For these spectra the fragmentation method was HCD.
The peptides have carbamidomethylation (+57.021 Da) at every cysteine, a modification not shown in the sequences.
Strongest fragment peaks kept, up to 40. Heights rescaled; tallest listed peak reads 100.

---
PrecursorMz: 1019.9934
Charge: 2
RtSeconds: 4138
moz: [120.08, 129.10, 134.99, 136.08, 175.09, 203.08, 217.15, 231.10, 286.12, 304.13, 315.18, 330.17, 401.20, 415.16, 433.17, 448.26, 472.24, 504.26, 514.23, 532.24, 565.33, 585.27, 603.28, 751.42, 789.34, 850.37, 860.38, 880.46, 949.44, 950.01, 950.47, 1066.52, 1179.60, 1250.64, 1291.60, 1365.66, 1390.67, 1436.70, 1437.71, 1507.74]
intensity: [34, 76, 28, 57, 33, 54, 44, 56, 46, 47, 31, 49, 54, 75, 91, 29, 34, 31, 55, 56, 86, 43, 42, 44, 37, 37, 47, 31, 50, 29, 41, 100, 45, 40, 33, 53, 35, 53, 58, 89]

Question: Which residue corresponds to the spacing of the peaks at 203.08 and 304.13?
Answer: With a residue mass of 101.05, threonine (T) matches the gap of 101.05.

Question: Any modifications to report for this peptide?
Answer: No, none.

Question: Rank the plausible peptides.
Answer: {"MATEVAADALGEEWKGYVV": "99%"}

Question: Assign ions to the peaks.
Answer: 136.08 immonium Y | 175.09 a2 | 203.08 b2 | 217.15 y2 | 231.10 int. TE | 286.12 b3-18 | 304.13 b3 | 315.18 int. WK | 330.17 int. TEV | 401.20 int. ATEV | 415.16 b4-18 | 433.17 b4 | 448.26 int. KGYV | 514.23 b5-18 | 532.24 b5 | 565.33 y5 | 585.27 b6-18 | 603.28 b6 | 751.42 y6 | 789.34 b8 | 860.38 b9 | 880.46 y7 | 1066.52 y9 | 1179.60 y10 | 1250.64 y11 | 1365.66 y12 | 1436.70 y13 | 1437.71 y13 iso1 | 1507.74 y14